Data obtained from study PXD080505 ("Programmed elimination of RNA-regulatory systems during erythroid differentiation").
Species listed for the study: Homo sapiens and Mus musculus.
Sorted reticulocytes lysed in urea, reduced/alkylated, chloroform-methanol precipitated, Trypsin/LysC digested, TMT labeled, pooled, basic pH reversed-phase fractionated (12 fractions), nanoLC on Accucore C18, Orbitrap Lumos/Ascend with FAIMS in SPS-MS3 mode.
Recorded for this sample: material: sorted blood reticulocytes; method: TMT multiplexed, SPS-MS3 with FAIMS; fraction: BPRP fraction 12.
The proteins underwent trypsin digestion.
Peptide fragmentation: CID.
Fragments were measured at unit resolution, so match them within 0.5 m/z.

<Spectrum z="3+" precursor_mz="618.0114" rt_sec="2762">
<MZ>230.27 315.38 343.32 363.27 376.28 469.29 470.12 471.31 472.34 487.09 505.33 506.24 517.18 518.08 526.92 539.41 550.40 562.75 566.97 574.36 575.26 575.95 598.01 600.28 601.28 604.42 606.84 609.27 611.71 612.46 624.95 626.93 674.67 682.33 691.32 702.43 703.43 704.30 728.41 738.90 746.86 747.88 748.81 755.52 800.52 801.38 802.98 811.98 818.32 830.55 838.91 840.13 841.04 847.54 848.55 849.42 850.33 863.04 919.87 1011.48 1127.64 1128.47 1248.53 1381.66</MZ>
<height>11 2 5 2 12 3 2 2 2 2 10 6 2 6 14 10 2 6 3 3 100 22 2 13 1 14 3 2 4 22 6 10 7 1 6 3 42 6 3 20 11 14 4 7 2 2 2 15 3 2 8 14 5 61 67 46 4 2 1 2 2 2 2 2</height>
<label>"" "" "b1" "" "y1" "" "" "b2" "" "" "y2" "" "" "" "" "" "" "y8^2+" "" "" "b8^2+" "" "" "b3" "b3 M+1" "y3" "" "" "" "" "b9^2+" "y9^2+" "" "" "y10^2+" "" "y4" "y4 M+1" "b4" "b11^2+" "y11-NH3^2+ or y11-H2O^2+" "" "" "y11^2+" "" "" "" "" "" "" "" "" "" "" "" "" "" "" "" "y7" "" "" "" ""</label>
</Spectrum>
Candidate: [TMT6plex]-LQEQLGNDVVEK[TMT6plex], carrying a sodium ion in place of a proton (+21.982 Da) at an undetermined site
Match confidence: 0.90
From protein: Phosphomannomutase 2 (Pmm2, Q9Z2M7) | Residues: 48-59 | Neutral mass: 1851.012 Da